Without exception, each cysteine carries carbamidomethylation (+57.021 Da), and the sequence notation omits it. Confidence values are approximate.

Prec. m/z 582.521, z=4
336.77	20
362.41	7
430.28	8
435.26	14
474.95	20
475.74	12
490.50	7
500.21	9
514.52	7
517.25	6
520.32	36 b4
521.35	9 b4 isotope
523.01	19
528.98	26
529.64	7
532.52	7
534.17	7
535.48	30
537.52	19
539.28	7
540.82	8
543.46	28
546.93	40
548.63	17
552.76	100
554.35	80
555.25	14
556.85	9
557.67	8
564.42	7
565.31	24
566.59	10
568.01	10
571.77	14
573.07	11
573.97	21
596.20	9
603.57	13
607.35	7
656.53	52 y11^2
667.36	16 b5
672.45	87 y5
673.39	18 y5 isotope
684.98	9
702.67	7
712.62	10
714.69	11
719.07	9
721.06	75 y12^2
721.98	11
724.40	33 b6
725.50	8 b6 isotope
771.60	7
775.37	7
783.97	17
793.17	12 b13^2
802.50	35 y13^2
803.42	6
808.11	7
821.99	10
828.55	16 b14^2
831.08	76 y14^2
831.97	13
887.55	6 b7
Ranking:
1. KYDLFGYEVDTNTAPWIEK + a potassium ion in place of a proton (+37.956 Da) (site open) - 40%
2. other - 60%
Precursor neutral mass: 2326.055 Da

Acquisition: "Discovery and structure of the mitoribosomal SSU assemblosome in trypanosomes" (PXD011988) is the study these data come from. The sample analysed here came from Trypanosoma brucei brucei TREU927. The sample: strain: TREU927; material: affinity-purified mitoribosomal small subunit assembly intermediate. The peptides result from digestion with trypsin. Run on LTQ Orbitrap Elite. MS2 resolution: low (0.5 m/z tolerance).